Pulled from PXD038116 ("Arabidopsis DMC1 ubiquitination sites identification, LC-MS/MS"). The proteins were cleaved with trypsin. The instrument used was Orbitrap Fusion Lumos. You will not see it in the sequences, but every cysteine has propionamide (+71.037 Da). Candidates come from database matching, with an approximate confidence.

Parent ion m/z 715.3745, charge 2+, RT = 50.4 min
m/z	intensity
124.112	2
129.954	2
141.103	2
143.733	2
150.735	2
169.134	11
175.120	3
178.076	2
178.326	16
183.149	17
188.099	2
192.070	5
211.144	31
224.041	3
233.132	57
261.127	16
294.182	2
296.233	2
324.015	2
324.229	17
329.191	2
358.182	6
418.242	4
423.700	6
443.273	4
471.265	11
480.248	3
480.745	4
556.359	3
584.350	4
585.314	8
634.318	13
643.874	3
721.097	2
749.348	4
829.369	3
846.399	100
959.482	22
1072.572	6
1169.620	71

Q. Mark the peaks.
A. 175.120 y1, 418.242 y4, 634.318 y6, 749.348 y7, 846.399 y8, 423.700 y8(2+), 959.482 y9, 480.248 y9(2+), 1072.572 y10, 1169.620 y11, 585.314 y11(2+), 261.127 b2, 358.182 b3, 471.265 b4, 584.350 b5, 829.369 y8-17, 294.182 b3-64, 233.132 a2, 443.273 a4, 183.149 int(LP-28), 211.144 int(LP), 324.229 int(LPL), 480.745 y9(2+) M+1

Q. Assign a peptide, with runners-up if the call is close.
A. M(+15.99)LPLLPDSEGSVR - confident

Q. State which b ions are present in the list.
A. b2, b3, b4 and b5.

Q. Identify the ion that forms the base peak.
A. Identity of m/z 846.399: y8 - the last 8 residues (PDSEGSVR), charge 1+.

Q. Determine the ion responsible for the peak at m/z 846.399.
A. Identity of m/z 846.399: y8 - the last 8 residues (PDSEGSVR), charge 1+.